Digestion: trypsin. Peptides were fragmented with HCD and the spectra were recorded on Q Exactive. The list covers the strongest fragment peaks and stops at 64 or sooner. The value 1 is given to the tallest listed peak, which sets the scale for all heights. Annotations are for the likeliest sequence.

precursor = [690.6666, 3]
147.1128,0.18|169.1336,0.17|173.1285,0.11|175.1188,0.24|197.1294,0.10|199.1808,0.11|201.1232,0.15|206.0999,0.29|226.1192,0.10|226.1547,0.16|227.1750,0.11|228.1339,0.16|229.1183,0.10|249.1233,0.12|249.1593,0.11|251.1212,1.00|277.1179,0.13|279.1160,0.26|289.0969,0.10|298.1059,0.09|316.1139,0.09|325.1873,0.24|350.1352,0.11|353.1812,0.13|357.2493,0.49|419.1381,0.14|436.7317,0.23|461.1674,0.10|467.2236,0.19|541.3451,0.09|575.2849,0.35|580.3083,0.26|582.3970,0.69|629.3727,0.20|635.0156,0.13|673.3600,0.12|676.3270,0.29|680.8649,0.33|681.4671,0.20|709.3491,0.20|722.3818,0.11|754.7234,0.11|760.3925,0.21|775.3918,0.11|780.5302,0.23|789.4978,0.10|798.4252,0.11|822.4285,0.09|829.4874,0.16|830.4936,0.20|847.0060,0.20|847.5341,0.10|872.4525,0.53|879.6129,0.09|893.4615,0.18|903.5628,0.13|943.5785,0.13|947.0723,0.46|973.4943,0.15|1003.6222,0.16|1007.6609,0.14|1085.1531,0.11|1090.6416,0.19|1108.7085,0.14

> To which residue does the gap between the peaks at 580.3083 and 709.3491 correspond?
The gap amounts to 129.0408; the matching residue is glutamate (E) at residue mass 129.0426.

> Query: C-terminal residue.
K (lysine).

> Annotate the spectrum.
  147.11 y1
  575.28 y5
  676.33 y6
  872.45 y8
  436.73 y8^2+
  973.49 y9
  353.18 b4
  467.22 b5
  580.31 b6
  709.35 b7
  325.19 a4

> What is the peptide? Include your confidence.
{"(-17.03)-QGALNLEQMETPVTPEAMK": 0.99}

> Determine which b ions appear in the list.
b4, b5, b6 and b7.

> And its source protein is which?
phosphoenolpyruvate carboxykinase (GTP) (NEMVEDRAFT_v1g166171, A7S417), residues 561 to 579.

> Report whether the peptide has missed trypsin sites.
It has none.